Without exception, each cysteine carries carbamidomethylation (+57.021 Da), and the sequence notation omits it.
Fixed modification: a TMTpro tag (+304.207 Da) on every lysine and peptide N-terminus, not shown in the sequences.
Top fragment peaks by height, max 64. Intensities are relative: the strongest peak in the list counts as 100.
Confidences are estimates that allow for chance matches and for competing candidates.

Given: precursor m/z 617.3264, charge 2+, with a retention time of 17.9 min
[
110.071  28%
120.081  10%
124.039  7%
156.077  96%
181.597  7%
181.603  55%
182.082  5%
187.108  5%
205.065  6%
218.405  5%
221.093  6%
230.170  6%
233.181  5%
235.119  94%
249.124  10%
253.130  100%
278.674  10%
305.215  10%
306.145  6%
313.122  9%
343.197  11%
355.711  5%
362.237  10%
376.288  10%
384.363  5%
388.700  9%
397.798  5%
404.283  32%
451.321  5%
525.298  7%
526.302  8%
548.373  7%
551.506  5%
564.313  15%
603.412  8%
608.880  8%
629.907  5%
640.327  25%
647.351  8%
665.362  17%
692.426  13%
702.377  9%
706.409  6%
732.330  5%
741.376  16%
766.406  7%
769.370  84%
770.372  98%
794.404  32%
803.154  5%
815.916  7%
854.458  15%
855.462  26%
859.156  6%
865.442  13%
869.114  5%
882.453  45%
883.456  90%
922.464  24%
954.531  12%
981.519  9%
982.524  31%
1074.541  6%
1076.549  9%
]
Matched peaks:
156.077 y1 +H
253.130 y2 +P
362.237 b1 +G
525.298 b2 +Y
640.327 b3 +D
769.370 b4 +E
882.453 b5 +L
981.519 b6 +V
235.119 y2-H2O
741.376 a4
854.458 a5
110.071 immonium H
305.215 intact tag
Candidate: GYDELVPH
Confidence: 99%
Modified residues: only the fixed ones | Theoretical neutral mass: 1232.6362 Da | Precursor mass error: +1.7 ppm | Matched intensity: 43% | From protein: Glycogen debranching enzyme (Agl, F8VPN4) | Residues: 659-666 | Measured neutral mass: 1232.638 Da | Specificity: one end was not made by the enzyme

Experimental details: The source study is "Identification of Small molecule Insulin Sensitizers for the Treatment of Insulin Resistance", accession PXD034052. Source species: Mus musculus. Experimental condition: multiplex: pooled TMTpro-16plex channels of mixed experimental conditions. The proteins were cleaved with trypsin. Measured on Orbitrap Eclipse (HCD).